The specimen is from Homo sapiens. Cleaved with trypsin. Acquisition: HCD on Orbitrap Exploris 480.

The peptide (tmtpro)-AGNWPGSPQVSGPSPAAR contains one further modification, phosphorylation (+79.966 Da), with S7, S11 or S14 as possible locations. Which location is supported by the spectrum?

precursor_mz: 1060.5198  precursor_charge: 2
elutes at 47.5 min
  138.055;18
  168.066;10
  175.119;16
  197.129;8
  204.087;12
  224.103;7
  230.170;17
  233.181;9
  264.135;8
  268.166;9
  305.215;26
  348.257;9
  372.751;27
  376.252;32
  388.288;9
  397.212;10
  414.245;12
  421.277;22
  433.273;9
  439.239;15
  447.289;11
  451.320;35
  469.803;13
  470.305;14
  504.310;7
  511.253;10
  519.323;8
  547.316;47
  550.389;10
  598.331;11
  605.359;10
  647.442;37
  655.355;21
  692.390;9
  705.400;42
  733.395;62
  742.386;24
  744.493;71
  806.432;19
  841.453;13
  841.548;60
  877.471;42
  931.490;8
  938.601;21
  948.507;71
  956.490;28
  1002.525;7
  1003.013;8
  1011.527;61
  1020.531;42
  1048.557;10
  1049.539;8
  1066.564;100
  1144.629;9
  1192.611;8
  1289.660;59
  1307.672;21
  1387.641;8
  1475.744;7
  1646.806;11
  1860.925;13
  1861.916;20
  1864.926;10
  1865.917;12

There is a fit between y8 at 742.386, y9 at 841.453 and y11 at 1066.564 and S7, and none between y8 at 742.386, y9 at 841.453 and y11 at 1066.564 and S11. The modification must be on S7, not on S14, to fit y7 at 655.355, y8 at 742.386 and y11 at 1066.564. The modification lies on S7, hence (tmtpro)-AGNWPGS(ph)PQVSGPSPAAR.

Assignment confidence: almost certain
Annotated peaks:
y1	175.12
tag ion	305.22
a1	348.26
b1	376.25
y4	414.25
b2	433.27
a3	519.32
b3	547.32
y6	598.33
y7	655.36
a4	705.40
b4	733.40
y8	742.39
y9	841.45
b7-H3PO4	956.49
precursor-H3PO4++	1011.53
y11-H2O	1048.56
y11-NH3	1049.54
y11	1066.56
y13-H3PO4	1192.61
y14-H3PO4	1289.66
y14	1387.64
y15-H3PO4	1475.74
y17-H3PO4	1646.81